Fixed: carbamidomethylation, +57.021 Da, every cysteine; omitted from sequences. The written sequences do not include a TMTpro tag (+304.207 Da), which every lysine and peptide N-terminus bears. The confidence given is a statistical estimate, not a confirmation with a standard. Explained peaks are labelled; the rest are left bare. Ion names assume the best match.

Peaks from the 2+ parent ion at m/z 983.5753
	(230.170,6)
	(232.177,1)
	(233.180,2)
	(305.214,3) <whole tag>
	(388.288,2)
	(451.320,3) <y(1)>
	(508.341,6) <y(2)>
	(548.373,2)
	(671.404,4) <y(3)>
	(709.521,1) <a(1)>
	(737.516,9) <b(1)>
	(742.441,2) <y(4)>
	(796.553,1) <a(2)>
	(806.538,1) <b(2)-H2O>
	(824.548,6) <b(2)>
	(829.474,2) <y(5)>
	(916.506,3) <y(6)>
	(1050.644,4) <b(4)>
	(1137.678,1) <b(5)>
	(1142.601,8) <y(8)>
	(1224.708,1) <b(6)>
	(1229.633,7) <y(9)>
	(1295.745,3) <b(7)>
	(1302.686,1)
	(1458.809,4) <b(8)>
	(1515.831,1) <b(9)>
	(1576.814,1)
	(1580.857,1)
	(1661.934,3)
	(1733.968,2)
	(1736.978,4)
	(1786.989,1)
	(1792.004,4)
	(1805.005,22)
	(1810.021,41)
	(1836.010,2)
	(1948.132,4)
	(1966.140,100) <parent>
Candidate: KSPESSAYGK
Probability correct: 99%
Could also be: none
Explained intensity: 63%
From protein: Pleckstrin homology domain-containing family A member 7 isoform X1 (PLEKHA7, A0A9F5N3U3)
Location: 91-100
Residues the ladder does not order: P3-E4

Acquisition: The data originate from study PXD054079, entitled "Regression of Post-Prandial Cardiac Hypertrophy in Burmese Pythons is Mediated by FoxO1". Sample: Python bivittatus. Experimental condition: material: heart ventricle tissue; mixed: pooled feeding timepoints (TMT multiplex). Digested with trypsin. Mass spectrometer used: Q Exactive HF-X. Peaks come from MaxQuant's processed lists, in which most multiply charged fragments are given as 1+.